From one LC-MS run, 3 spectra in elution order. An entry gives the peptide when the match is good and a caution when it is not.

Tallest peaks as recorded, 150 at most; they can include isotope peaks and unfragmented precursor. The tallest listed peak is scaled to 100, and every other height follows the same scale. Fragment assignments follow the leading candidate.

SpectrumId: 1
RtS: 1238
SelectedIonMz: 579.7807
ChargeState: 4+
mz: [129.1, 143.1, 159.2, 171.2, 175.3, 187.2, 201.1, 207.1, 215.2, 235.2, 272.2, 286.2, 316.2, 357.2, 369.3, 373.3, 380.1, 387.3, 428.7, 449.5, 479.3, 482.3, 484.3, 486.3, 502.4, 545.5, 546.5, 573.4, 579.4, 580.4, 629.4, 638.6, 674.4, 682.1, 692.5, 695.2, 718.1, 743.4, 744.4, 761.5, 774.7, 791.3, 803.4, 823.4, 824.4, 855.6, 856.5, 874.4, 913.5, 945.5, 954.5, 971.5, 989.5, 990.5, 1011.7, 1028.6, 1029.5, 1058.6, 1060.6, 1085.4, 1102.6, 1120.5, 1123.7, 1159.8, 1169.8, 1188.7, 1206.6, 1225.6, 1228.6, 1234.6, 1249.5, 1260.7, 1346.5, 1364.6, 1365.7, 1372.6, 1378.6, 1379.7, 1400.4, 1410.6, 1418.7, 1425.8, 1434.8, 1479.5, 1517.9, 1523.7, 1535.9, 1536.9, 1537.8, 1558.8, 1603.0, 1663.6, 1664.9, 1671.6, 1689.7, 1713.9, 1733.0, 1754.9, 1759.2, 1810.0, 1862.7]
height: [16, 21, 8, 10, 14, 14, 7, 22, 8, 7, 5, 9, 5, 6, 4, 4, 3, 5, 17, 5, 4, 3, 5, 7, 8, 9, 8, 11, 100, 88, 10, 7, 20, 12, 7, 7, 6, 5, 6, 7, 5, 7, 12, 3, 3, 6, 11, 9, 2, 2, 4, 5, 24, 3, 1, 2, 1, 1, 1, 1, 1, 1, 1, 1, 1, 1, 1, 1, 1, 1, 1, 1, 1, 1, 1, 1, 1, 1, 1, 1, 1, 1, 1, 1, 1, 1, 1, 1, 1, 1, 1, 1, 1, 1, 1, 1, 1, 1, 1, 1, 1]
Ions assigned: {"175.3": "y1 +R", "357.2": "y5++", "989.5": "y7 +FE", "638.6": "y10++ +GQT", "682.1": "y11++ +S", "791.3": "y13++ +FA", "855.6": "y14++ +E", "235.2": "b2 +SF", "479.3": "b4 +DE", "954.5": "b8", "207.1": "a2", "990.5": "y7 isotope"}
Leading candidate: SFDEKEFASGQTFEERPRR
Match confidence: firm, 98%

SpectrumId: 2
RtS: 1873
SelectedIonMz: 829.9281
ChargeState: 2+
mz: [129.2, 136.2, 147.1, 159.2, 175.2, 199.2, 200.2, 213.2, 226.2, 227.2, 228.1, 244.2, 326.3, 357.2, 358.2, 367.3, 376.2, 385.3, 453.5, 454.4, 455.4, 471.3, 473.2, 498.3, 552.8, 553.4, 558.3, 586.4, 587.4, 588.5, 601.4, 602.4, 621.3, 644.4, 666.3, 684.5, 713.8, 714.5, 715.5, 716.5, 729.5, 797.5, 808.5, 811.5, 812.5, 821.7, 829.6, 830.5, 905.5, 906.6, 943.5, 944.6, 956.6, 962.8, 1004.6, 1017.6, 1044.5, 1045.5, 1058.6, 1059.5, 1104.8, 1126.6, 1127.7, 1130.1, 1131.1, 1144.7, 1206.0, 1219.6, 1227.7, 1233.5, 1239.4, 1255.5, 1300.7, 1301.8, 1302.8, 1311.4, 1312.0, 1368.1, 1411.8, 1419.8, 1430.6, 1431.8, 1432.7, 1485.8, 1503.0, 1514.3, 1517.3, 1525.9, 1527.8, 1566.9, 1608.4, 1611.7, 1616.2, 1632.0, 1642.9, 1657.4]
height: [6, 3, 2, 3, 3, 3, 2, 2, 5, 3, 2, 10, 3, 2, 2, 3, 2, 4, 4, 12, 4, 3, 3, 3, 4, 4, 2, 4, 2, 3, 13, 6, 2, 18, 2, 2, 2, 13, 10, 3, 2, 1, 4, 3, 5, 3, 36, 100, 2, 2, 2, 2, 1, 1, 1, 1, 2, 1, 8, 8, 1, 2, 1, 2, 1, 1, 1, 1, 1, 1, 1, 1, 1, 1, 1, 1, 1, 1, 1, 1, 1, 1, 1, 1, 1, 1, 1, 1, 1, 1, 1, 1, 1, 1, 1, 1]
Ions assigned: {"147.1": "y1 +K", "244.2": "y2 +P", "357.2": "y3 +L", "601.4": "y5 +ED", "729.5": "y6 +Q", "552.8": "y9++ +MDE", "454.4": "b4", "1058.6": "b9", "226.2": "y2-H2O", "956.6": "y8-NH3", "1300.7": "y11-H2O", "1301.8": "y11-NH3", "1485.8": "y13-NH3", "129.2": "a1", "602.4": "y5 isotope"}
Leading candidate: RAILTMDEQEDLPK
Match confidence: tentative, 55%

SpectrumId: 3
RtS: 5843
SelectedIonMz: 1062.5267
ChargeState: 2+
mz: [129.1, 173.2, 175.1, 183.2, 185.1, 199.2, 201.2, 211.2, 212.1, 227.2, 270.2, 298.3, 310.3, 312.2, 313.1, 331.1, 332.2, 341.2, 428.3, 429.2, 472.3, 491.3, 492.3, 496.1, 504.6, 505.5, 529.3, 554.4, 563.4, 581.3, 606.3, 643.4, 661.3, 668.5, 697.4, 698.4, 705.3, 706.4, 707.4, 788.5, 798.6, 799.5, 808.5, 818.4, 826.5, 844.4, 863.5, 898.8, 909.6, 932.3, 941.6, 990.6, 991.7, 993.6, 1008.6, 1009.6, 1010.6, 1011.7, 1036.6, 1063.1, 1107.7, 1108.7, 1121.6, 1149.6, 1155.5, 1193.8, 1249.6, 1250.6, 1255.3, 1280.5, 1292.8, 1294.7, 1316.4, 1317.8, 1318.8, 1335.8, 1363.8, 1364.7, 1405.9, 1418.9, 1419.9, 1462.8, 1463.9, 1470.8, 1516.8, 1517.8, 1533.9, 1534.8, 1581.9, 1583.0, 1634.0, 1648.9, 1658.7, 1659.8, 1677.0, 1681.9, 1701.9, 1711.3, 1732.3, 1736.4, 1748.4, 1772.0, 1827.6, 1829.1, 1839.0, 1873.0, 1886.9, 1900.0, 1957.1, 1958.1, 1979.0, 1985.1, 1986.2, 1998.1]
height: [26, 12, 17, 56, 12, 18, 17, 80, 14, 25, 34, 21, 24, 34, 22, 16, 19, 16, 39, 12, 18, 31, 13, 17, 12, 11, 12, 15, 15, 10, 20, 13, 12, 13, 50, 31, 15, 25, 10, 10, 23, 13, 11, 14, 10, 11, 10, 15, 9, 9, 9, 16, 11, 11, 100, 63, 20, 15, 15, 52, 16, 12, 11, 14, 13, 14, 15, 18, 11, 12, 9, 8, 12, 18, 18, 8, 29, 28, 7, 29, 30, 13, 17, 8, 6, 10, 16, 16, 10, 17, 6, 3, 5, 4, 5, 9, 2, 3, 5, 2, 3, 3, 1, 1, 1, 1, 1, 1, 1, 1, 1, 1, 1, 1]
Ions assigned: {"175.1": "y1 +R", "491.3": "y5", "606.3": "y6 +D", "705.3": "y7 +V", "818.4": "y8 +L", "1249.6": "y12", "1363.8": "y13 +N", "1462.8": "y14 +V", "1533.9": "y15 +A", "173.2": "b2 +GD", "331.1": "b4 +SA", "932.3": "b10", "1193.8": "b12 +FN", "1419.9": "b14 +IL", "1634.0": "b16 +VD", "1516.8": "y15-NH3", "563.4": "a6", "492.3": "y5 isotope", "1364.7": "y13 isotope", "1534.8": "y15 isotope"}
Leading candidate: GDSALFAVNGFNILVDGGSDR
Match confidence: fair, 75%

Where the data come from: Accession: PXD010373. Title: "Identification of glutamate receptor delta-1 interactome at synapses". Sampled organism(s): Mus musculus. Conditions of this sample: strain: Swiss; material: brain synaptic membrane fraction; time: postnatal day 15; extract: immunoprecipitation, on-bead tryptic digest. Proteolysis: trypsin. MS instrument: Orbitrap Fusion Lumos | fragmentation: HCD. Low-resolution MS/MS; allow 0.5 m/z on fragment masses.